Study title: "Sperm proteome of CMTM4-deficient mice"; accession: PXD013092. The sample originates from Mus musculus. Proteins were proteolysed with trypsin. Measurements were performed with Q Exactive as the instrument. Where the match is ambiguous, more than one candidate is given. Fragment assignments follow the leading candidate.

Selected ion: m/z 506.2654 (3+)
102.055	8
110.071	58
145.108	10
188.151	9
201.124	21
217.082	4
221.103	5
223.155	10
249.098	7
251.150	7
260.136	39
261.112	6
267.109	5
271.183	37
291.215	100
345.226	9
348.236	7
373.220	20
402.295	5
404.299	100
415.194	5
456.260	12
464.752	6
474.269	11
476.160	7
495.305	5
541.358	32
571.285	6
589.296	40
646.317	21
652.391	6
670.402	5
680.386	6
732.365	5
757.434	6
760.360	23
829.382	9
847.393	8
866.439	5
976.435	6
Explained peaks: 291.22 (y1 +K[iTRAQ4plex]), 404.30 (y2 +L), 541.36 (y3 +H), 271.18 (y3++), 670.40 (y4 +E), 757.43 (y5 +S), 464.75 (y7++ +GN), 260.14 (b1 +[iTRAQ4plex]-D), 373.22 (b2 +I), 474.27 (b3 +T), 589.30 (b4 +D), 646.32 (b5 +G), 760.36 (b6 +N), 847.39 (b7 +S), 976.44 (b8 +E), 652.39 (y4-H2O), 456.26 (b3-H2O), 571.29 (b4-H2O), 829.38 (b7-H2O), 345.23 (a2), 732.37 (a6), 217.08 (int(TD)), 223.16 (int(HL-CO)), 249.10 (int(EH-H2O)), 251.15 (int(HL)), 267.11 (int(EH)), 102.06 (immonium E), 110.07 (immonium H), 145.11 (whole tag)
Interpretation: [iTRAQ4plex]-DITDGNSEHLK[iTRAQ4plex]
Certainty: secure, 99%
Not ruled out: -
Modified residues: an iTRAQ 4-plex tag on the N-terminus and an iTRAQ 4-plex tag on K11 | Monoisotopic mass: 1515.7773 Da | Cleavages seen: 10 of 10 | Precursor neutral mass: 1515.774 Da